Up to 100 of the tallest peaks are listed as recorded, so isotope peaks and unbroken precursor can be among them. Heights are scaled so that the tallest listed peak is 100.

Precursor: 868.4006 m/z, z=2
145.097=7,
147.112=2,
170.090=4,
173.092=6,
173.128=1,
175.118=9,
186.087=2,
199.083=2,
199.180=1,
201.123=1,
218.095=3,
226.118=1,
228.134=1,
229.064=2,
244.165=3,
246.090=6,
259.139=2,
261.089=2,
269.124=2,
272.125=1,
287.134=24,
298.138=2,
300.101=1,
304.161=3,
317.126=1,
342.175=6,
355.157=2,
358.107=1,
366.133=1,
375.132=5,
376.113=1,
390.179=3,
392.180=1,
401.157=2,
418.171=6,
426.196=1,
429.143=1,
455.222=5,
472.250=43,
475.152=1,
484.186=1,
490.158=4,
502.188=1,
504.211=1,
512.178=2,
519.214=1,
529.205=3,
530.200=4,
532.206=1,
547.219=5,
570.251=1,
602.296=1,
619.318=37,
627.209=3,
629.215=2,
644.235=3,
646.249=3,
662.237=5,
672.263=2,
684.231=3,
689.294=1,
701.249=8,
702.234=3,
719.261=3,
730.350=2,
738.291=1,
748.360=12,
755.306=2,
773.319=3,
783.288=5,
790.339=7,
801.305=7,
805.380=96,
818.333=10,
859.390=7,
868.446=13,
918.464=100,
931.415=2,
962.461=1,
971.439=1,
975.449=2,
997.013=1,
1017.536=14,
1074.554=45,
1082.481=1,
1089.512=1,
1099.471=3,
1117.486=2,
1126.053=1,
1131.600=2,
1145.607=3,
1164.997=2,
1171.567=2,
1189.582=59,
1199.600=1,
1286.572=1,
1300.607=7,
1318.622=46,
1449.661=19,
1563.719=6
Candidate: TANMEDGVLGEFPAER - high, 99%
Modifications: none; Elemental formula: C73H114N20O27S; Mass error: -1.0 ppm; Explained intensity: 86%; Backbone bonds with an ion: 13 of 15; Order not shown by the fragments: T1-A2, P13-A14
Fragment matches: a2+ = 145.097, b2+ = 173.092, y1+ = 175.118, internal-AN = 186.087, internal-NM-CO = 218.095, internal-NM = 246.090, a3+ = 259.139, internal-ME = 261.089, b3-H2O+ = 269.124, internal-DGV = 272.125, b3+ = 287.134, internal-PAE = 298.138, y2+ = 304.161, internal-ANM = 317.126, internal-MED-H2O = 358.107, internal-NME = 375.132, internal-MED = 376.113, a4+ = 390.179, b4+ = 418.171, y4-NH3+ = 455.222, y4+ = 472.250, internal-NMED = 490.158, b5-H2O+ = 529.205, b5+ = 547.219, y5-NH3+ = 602.296, y5+ = 619.318, b6-H2O+ = 644.235, b6+ = 662.237, b7-H2O+ = 701.249, b7-NH3+ = 702.234, b7+ = 719.261, y6-H2O+ = 730.350, y6+ = 748.360, a8+ = 790.339, b8-NH3+ = 801.305, y7+ = 805.380, b8+ = 818.333, p-H2O++ = 859.390, y8+ = 918.464, b9+ = 931.415, y9+ = 1017.536, y10+ = 1074.554, b11-H2O+ = 1099.471, b11+ = 1117.486, y11-H2O+ = 1171.567, y11+ = 1189.582, y12-H2O+ = 1300.607, y12+ = 1318.622, y13+ = 1449.661, y14+ = 1563.719

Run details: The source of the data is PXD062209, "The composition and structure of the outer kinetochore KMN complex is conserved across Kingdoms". Species sampled: Arabidopsis thaliana. Sample conditions: material: cell suspension culture; extract: GSrhino affinity purification, on-bead digest. The protein sample was treated with trypsin for digestion. MS instrument: Q Exactive.